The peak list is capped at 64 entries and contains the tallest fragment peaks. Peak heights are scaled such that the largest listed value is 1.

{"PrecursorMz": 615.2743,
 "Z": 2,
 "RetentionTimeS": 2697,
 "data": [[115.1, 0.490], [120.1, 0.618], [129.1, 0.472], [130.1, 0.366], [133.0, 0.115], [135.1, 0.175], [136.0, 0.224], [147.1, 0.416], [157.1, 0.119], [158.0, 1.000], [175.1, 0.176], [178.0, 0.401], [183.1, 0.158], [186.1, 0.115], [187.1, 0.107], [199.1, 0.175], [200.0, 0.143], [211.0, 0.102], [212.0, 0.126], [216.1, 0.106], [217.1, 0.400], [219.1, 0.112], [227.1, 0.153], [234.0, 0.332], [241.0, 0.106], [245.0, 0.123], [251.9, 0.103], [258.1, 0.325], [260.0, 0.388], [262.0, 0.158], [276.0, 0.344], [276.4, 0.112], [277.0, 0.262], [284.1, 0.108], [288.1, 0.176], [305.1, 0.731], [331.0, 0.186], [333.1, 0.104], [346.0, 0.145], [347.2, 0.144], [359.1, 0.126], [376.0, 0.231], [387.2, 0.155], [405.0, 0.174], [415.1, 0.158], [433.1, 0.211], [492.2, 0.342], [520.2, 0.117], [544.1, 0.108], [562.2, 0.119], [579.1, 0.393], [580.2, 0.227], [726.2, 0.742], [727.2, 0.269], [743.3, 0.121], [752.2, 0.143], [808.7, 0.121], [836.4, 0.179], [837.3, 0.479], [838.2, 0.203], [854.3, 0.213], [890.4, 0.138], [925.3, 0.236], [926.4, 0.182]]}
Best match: [+43.0058]-NFAQFSSEEK
ID confidence: fairly confident, 85%
Runners-up: none
Modified residues: carbamylation on the N-terminus
Molecular formula: C53H76N14O20
Error: -1.6 ppm
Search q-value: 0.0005
Observed mass: 1228.534 Da
Stretches of unproven order: none
What each peak is:
- y1, 147.1
- y2, 276.0
- y3, 405.0
- y4, 492.2
- y5, 579.1
- y6, 726.2
- y7, 854.3
- y8, 925.3
- b1, 158.0
- b2, 305.1
- b3, 376.0
- y1-H2O, 129.1
- y2-H2O, 258.1
- b2-NH3, 288.1
- b3-NH3, 359.1
- immonium F, 120.1
- y6 iso1, 727.2

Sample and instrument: For digestion, trypsin was used. For these spectra the fragmentation method was HCD. Fragment m/z values are accurate only to about 0.5.